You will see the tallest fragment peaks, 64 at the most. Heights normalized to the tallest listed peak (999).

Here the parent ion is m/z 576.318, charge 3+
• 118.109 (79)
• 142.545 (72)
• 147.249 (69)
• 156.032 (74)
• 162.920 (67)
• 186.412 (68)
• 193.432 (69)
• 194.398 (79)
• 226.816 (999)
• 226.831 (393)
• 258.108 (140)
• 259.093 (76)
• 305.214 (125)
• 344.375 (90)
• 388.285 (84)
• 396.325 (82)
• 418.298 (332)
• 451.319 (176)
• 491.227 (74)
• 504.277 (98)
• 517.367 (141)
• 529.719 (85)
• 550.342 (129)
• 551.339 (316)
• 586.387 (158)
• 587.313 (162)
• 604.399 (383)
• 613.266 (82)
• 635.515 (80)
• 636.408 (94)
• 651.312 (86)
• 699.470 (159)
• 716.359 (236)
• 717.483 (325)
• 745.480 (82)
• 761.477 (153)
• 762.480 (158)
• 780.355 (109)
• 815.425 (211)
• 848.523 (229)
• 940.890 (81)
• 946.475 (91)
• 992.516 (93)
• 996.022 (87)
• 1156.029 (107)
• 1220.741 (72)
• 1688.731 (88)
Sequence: (+304.21)-IVSIMVEM(+15.99)VETR - confident
Chemical formula: C68[13C]7H132N16[15N]2O23S2; Calculated mass: 1725.9330 Da; Matched intensity: 38%; Bond coverage: 8 of 11; Neutral mass: 1725.932 Da; Residues whose order the peaks leave open: V9-R12
Peaks accounted for: 305.21 intact tag, 418.30 b1, 504.28 y4, 517.37 b2, 586.39 b3-18, 587.31 y5-64, 604.40 b3, 651.31 y5, 699.47 b4-18, 716.36 y6-64, 717.48 b4, 780.36 y6, 815.43 y7-64, 848.52 b5

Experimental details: Digestion enzyme: trypsin. What were the spectra measured on? Orbitrap Fusion Lumos.